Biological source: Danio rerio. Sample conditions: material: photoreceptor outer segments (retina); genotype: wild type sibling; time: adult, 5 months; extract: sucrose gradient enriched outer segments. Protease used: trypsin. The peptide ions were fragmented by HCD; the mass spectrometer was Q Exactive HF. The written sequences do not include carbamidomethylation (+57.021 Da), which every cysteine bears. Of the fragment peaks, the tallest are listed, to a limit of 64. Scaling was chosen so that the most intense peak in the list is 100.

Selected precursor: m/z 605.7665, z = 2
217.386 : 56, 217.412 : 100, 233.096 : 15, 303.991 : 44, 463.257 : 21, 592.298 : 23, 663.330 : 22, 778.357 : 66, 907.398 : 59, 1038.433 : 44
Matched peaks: 233.096 -> internal-TM, 463.257 -> y4, 592.298 -> y5, 663.330 -> y6, 778.357 -> y7, 907.398 -> y8, 1038.433 -> y9
Candidate sequences: {"ATMEDAETQSK": "99%"}
Precursor mass error: +0.1 ppm | Intensity explained: 55% | Backbone bonds with an ion: 6 of 10 | Protein match: Dynactin subunit 2 (dctn2, Q7T3H1) | Position in protein: 302-312 | Taxon: Danio rerio | Order not fixed by the main ion series: A1-T2, T8-K11